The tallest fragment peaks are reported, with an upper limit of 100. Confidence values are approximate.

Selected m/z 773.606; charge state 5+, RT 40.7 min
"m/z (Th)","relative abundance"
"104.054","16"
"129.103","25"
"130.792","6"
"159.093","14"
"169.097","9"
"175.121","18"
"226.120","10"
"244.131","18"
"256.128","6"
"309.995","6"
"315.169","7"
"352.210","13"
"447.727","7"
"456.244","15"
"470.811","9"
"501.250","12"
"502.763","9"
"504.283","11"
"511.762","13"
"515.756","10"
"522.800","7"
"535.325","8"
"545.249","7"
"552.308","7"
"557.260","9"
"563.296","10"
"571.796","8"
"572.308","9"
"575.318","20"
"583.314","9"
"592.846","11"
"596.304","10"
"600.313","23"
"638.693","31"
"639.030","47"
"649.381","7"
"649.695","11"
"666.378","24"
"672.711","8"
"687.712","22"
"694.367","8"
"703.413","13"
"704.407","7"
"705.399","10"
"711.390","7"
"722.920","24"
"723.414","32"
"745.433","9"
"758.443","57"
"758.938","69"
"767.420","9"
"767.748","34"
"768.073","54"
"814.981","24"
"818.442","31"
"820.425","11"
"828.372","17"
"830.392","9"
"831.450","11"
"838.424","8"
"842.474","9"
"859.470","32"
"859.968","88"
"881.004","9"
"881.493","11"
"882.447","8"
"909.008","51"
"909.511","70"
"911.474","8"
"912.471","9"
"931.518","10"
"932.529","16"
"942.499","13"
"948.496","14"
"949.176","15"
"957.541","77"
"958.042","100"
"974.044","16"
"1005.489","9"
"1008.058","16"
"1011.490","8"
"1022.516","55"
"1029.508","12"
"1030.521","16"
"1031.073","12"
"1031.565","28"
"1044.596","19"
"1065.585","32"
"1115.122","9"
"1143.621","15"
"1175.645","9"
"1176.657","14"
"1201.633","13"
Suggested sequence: LLDHLMNGQPASSVDGVDTPGMIALFDEIRPLSAKR
P(correct): 0.90
Alternatives: none close
Modified residues: none | Elemental formula: C168H275N47O53S2 | Explained intensity: 46% | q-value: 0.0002 | From protein: Ribosome-binding ATPase YchF (ychF, A0A4P6HU58) | Protein positions: 170-205 | Precursor neutral mass: 3862.994 Da
Ion assignments: 104.054 = imm(M), 175.121 = y1, 256.128 = int(PAS), 447.727 = b8(2+), 470.811 = y8(2+), 502.763 = b9-H2O(2+), 511.762 = b9(2+), 535.325 = y9(2+), 557.260 = int(PASSVD), 592.846 = y10(2+), 638.693 = y17(3+), 639.030 = y17(3+) isotope, 666.378 = y11(2+), 722.920 = y12(2+), 758.443 = y13(2+), 758.938 = y13(2+) isotope, 814.981 = y14(2+), 909.008 = y16(2+), 909.511 = y16(2+) isotope, 957.541 = y17(2+), 958.042 = y17(2+) isotope, 1005.489 = b9-NH3, 1008.058 = y18(2+), 1022.516 = b9, 1065.585 = y19(2+), 1115.122 = y20(2+), 1143.621 = y21(2+)
Further peaks fit a co-eluting peptide: WADKVGGDISIMLLDKASLER/3 at m/z 773.08, with 501.250 = b4, 504.283 = y4, 575.318 = y5, 600.313 = b5, 703.413 = y6, 818.442 = y7, 1029.508 = b10, 1175.645 = y10

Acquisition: Sample conditions: material: cells; genotype: wild type; treatment: electron donor: ethanol; dose: 20 mM; medium: sulfate basal medium with cobalt and vitamin B12; time: mid-exponential phase. Digested with trypsin. Acquisition: HCD on Orbitrap Exploris 480.